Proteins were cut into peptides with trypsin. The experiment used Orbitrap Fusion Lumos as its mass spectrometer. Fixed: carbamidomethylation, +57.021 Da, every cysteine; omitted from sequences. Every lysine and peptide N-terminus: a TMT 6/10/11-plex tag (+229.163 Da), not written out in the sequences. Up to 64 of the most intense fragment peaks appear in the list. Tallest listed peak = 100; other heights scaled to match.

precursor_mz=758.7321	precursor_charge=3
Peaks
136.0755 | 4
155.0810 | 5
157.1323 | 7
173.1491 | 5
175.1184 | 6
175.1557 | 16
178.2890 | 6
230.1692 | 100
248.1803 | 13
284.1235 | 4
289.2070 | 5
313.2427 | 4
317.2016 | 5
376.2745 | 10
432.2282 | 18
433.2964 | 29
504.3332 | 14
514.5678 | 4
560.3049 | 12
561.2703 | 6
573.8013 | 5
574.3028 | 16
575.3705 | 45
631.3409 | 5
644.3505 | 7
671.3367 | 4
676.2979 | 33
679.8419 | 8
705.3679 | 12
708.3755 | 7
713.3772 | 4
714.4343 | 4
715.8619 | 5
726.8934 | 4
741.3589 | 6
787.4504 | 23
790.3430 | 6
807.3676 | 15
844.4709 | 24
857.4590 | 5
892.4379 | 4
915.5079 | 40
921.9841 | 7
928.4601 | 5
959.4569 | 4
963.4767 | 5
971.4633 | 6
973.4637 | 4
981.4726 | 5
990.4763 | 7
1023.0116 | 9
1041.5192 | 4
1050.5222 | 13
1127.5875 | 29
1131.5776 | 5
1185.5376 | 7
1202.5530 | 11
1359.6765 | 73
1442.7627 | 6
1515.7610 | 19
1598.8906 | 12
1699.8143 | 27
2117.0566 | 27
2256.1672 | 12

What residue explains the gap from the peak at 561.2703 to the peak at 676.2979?
The spacing comes out at 115.0276. That corresponds to aspartate (D), residue mass 115.0269.

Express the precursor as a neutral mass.
2273.174 Da, i.e. (m/z − 1.00728) × 3.

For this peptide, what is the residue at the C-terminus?
K = lysine.

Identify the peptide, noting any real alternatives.
1. SDEDNKPDAGPDAAGK (confidence 99%)

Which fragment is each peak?
y1 376.2745, y2 433.2964, y3 504.3332, y4 575.3705, y6 787.4504, y7 844.4709, y8 915.5079, y10 1127.5875, y12 1598.8906, y13^2 857.4590, y14^2 921.9841, b1 317.2016, b2 432.2282, b3 561.2703, b4 676.2979, b5 790.3430, b6^2 574.3028, b8 1359.6765, b9^2 715.8619, b12 1699.8143, b8-H2O^2 671.3367, a1 289.2070, int. GP 155.0810, int. PDA 284.1235, intact tag 230.1692

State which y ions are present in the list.
y1, y2, y3, y4, y6, y7, y8, y10, y12, y13 and y14.

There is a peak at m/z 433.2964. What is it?
Ion y2 is the peak at m/z 433.2964: the last 2 residues (GK), charge 1+.

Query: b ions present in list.
b1, b2, b3, b4, b5, b6, b8, b9 and b12.